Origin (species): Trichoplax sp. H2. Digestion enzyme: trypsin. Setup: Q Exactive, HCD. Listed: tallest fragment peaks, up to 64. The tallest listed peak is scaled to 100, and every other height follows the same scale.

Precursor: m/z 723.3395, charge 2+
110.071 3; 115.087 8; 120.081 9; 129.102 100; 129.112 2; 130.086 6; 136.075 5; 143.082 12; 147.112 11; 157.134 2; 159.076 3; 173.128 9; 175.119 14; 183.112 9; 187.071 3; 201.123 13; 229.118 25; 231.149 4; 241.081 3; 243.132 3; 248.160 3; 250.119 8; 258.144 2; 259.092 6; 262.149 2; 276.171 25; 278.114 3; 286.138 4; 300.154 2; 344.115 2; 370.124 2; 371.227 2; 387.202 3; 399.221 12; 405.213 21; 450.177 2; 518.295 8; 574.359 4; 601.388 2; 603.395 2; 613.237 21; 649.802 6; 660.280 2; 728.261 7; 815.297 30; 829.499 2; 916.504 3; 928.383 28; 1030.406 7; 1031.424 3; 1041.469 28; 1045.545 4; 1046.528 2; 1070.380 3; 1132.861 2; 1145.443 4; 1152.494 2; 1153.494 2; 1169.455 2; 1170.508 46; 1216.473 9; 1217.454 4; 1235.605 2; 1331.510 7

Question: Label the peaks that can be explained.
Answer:
m/z 120.081: F immonium
m/z 129.112: R immonium
m/z 136.075: Y immonium
m/z 173.128: int IS-CO
m/z 175.119: y1
m/z 183.112: int IS-H2O
m/z 201.123: int IS
m/z 243.132: int EI
m/z 258.144: int KE
m/z 276.171: b2
m/z 371.227: int KEI
m/z 387.202: b3-H2O
m/z 405.213: b3
m/z 450.177: y3
m/z 518.295: b4
m/z 613.237: y4
m/z 649.802: y10++
m/z 728.261: y5
m/z 815.297: y6
m/z 928.383: y7
m/z 1041.469: y8
m/z 1152.494: y9-H2O
m/z 1153.494: y9-NH3
m/z 1170.508: y9

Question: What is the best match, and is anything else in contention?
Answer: FKEIISDYC(cam)DR - 0.99

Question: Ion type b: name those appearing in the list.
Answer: b2, b3 and b4.

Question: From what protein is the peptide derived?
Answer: Transcriptional activator protein Pur-alpha (TRIADDRAFT_51711, B3RKP5, Trichoplax adhaerens), residues 257 to 267.

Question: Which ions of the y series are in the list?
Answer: y1, y3, y4, y5, y6, y7, y8, y9 and y10.